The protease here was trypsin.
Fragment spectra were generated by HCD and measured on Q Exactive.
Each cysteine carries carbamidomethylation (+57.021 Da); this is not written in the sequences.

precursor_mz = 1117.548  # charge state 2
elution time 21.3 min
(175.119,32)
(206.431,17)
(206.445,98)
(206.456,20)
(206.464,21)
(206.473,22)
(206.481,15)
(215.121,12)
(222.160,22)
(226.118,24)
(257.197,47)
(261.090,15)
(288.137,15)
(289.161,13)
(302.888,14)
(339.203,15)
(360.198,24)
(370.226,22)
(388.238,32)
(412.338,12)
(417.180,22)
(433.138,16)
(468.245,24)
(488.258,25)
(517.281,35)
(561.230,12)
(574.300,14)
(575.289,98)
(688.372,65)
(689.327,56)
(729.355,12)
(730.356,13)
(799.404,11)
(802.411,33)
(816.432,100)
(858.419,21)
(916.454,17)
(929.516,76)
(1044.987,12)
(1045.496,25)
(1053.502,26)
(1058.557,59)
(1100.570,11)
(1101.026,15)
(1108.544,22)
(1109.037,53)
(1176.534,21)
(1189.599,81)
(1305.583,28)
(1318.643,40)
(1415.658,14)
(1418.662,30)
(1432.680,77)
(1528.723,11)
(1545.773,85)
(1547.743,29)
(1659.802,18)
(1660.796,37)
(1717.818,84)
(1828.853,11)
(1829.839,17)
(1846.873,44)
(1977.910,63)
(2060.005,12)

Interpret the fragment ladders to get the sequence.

The precursor m/z of 1117.548 at charge 2+ translates to a neutral mass of 2233.081 Da.

For the y series, read from the C-terminus and start from water plus a proton (19.018):
y1 175.119: +156.101 = R
y2 289.161: +114.042 = N
y3 360.198: +71.037 = A
y4 488.258: +128.060 = Q
y5 575.289: +87.031 = S
y6 688.372: +113.083 = L/I
y7 816.432: +128.060 = Q
y8 929.516: +113.084 = L/I
y9 1058.557: +129.041 = E
y10 1189.599: +131.042 = M
y11 1318.643: +129.044 = E
y12 1432.680: +114.037 = N
y13 1545.773: +113.093 = L/I
y14 1660.796: +115.023 = D
y15 1717.818: +57.022 = G
y16 1846.873: +129.055 = E
y17 1977.910: +131.037 = M
Step from the last y ion to MH+: 256.18 = tentatively K + K

Starting from a proton (1.007), the b series reads from the N-terminus:
b2 257.197: +256.190 = tentatively K + K
b3 388.238: +131.041 = M
b4 517.281: +129.043 = E
b5 574.300: +57.019 = G
b6 689.327: +115.027 = D
b7 802.411: +113.084 = L/I
b8 916.454: +114.043 = N
b9 1045.496: +129.042 = E
b10 1176.534: +131.038 = M
b11 1305.583: +129.049 = E
b12 1418.662: +113.079 = L/I
b14 1659.802: +241.140 = possibly L/I + Q

Putting the steps together: (256.190 Da)MEGDLNEMELQLSQANR. This is not a full sequence. I and L are not distinguished.

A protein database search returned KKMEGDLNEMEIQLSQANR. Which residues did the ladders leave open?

- KK: calculated 256.190, observed 256.190
Peptide mass: 2233.083 Da (calculated).

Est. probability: 99%
Fragment ions: {"y1": 175.119, "b2": 257.197, "int. ME": 261.090, "y2": 289.161, "y3": 360.198, "b3-18": 370.226, "b3": 388.238, "int. MEGD": 433.138, "y4": 488.258, "b4": 517.281, "b5": 574.300, "y5": 575.289, "y6": 688.372, "b6": 689.327, "y7-17": 799.404, "b7": 802.411, "y7": 816.432, "b8": 916.454, "y8": 929.516, "y18-17^2": 1044.987, "b9": 1045.496, "y18^2": 1053.502, "y9": 1058.557, "prec-18^2": 1108.544, "prec-17^2": 1109.037, "b10": 1176.534, "y10": 1189.599, "b11": 1305.583, "y11": 1318.643, "y12-17": 1415.658, "b12": 1418.662, "y12": 1432.680, "b13-18": 1528.723, "y13": 1545.773, "b14": 1659.802, "y14": 1660.796, "y15": 1717.818, "y16-18": 1828.853, "y16-17": 1829.839, "y16": 1846.873, "y17": 1977.910}